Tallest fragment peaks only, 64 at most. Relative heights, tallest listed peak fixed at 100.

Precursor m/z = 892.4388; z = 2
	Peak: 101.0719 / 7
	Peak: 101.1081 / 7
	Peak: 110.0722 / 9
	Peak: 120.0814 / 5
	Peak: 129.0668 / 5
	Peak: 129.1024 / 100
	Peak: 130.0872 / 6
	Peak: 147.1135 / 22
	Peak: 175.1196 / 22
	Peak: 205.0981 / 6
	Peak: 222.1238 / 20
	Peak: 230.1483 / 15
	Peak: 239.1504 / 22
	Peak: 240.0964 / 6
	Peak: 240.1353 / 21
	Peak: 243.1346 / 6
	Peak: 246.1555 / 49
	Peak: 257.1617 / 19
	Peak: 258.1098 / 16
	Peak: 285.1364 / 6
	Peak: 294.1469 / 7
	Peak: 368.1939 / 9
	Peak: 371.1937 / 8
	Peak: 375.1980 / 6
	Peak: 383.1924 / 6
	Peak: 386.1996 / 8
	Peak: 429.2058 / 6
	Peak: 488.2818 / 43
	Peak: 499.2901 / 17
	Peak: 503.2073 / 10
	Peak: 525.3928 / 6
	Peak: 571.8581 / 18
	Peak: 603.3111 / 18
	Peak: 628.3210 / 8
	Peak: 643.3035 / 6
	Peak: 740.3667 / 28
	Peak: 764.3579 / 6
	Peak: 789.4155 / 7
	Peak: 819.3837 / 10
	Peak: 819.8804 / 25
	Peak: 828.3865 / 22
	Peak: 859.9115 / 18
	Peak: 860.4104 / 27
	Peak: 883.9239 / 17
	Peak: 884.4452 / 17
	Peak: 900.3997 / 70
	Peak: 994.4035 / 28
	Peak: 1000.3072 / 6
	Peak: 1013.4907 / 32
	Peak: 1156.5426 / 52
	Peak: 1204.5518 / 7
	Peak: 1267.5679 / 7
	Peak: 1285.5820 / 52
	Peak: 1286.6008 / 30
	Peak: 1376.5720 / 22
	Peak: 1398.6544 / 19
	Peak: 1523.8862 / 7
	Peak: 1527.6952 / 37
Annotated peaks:
y1: 175.1196
y2: 246.1555
y3: 375.1980
y4: 488.2818
y5: 603.3111
y6: 740.3667
y7: 900.3997
y8: 1013.4907
y9: 1156.5426
y10: 1285.5820
y10^2: 643.3035
y11: 1398.6544
y12: 1527.6952
y12^2: 764.3579
y13^2: 828.3865
b2: 257.1617
b3: 386.1996
b4: 499.2901
b5: 628.3210
y10-H2O: 1267.5679
y13-H2O^2: 819.3837
y13-NH3^2: 819.8804
b2-H2O: 239.1504
b2-NH3: 240.1353
b3-H2O: 368.1939
a1: 101.1081
precursor-NH3^2: 883.9239
internal QE-H2O: 240.0964
internal EL: 243.1346
internal QE: 258.1098
internal QEL: 371.1937
imm. Q: 101.0719
imm. H: 110.0722
Suggested sequence: KQELEE(me)IC(cam)HDLEAR
ID confidence: fairly high, 90%
Modifications: methylation on E6 and carbamidomethylation on C8
Calculated monoisotopic mass: 1782.8570 Da
Precursor mass error: +3.4 ppm
Share of listed intensity explained: 63%
Order not shown by the fragments: none

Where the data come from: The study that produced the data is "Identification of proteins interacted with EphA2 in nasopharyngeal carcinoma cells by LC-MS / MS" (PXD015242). The sample was taken from Homo sapiens. Sample details: strain: 5-8F nasopharyngeal carcinoma cell line; material: cell lysate; health: nasopharyngeal carcinoma; extract: anti-EphA2 co-immunoprecipitate, SDS-PAGE in-gel tryptic digest. The protease used was trypsin. Acquired on Q Exactive with HCD.